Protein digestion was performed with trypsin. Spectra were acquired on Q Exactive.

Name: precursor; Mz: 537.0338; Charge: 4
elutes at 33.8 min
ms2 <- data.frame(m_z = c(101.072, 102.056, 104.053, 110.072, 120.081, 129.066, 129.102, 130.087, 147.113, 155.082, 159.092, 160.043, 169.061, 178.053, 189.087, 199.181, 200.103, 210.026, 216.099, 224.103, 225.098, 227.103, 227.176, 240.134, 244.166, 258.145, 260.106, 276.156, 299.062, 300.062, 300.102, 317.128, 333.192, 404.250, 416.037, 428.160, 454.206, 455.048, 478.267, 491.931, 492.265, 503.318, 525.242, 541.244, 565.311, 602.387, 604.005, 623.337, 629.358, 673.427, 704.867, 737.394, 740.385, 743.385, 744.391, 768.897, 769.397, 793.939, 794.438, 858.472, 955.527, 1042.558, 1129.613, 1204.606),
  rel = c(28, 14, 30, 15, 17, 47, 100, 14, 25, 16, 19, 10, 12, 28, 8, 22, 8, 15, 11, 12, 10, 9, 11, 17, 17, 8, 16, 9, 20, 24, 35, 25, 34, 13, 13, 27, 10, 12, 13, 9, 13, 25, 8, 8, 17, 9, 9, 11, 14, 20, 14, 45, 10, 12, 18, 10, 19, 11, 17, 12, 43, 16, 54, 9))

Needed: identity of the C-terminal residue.
K, lysine.

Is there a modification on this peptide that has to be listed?
No, none.

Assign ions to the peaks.
Imm-Q = 101.072, a1 = 102.056, Imm-M = 104.053, y1-H2O = 129.102, y1-NH3 = 130.087, y1 = 147.113, b2-H2O = 169.061, y2-H2O = 258.145, y2 = 276.156, b3-H2O = 300.102, internal GMQ = 317.128, y3 = 404.250, b4-H2O = 428.160, y13^3 = 491.931, y13^3 13C = 492.265, y4 = 503.318, b5-H2O = 541.244, y10^2 = 565.311, y5 = 602.387, y11^2 = 629.358, y6 = 673.427, y13^2 = 737.394, y14^2 = 793.939, y14^2 13C = 794.438, y10 = 1129.613

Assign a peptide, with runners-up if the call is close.
EGMQLISEKPETEAVVKEK
ID confidence: confident